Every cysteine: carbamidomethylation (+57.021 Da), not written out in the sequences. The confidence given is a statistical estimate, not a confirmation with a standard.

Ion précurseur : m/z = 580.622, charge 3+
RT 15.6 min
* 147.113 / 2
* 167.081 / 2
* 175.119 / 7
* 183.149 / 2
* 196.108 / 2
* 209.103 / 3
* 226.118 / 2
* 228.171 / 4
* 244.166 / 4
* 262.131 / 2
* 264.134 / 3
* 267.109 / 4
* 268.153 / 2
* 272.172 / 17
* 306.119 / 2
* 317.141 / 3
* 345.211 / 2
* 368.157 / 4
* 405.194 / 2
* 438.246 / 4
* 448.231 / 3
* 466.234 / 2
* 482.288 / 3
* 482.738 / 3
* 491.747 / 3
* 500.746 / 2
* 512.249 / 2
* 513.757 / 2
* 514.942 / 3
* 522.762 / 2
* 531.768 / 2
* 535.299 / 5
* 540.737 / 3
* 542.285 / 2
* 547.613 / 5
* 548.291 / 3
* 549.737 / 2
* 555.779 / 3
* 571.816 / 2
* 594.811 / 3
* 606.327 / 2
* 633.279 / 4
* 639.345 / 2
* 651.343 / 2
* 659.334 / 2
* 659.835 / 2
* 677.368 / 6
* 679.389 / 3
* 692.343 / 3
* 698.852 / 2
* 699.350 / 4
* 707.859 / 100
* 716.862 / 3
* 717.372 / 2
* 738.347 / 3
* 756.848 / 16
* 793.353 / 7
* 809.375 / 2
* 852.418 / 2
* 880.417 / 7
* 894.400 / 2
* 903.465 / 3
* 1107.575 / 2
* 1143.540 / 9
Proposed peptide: VKPEREPEAAPPS[Phospho]PR
Chance of being right: 99%
Runners-up: none close
PTMs: phosphorylation on S13
Monoisotopic mass: 1738.8403 Da
Share of listed intensity explained: 58%
Bond coverage: 5 of 14
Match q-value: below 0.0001
Organism: Mus musculus
Measured neutral mass: 1738.844 Da
Residues whose order the peaks leave open: V1-K2, P3-A10
Fragment assignments:
| m/z | ion |
|---|---|
| 175.119 | y1 |
| 228.171 | b2 |
| 268.153 | y5-H3PO4²⁺ |
| 272.172 | y2 |
| 317.141 | y5²⁺ |
| 438.246 | y4-H3PO4 |
| 512.249 | internal PERE |
| 535.299 | y5-H3PO4 |
| 594.811 | y11-H3PO4²⁺ |
| 606.327 | y6-H3PO4 |
| 633.279 | y5 |
| 651.343 | b12²⁺ |
| 659.334 | y12-H3PO4²⁺ |
| 659.835 | y12-H3PO4²⁺ 13C |
| 677.368 | y7-H3PO4 |
| 707.859 | y13-H3PO4²⁺ |
| 756.848 | y13²⁺ |
| 903.465 | y9-H3PO4 |
| 1107.575 | b10 |

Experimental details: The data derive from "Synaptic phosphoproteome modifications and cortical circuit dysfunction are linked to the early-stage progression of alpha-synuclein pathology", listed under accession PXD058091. The sample originates from Mus musculus. Sample details: strain: C57; material: sensorimotor cortex homogenate; treatment: monomeric alpha-synuclein (control); time: 3 months post-injection; extract: phosphopeptide enrichment (PolyMAC). Enzyme: trypsin. Peptides were fragmented with HCD and the spectra were recorded on Orbitrap Fusion Lumos.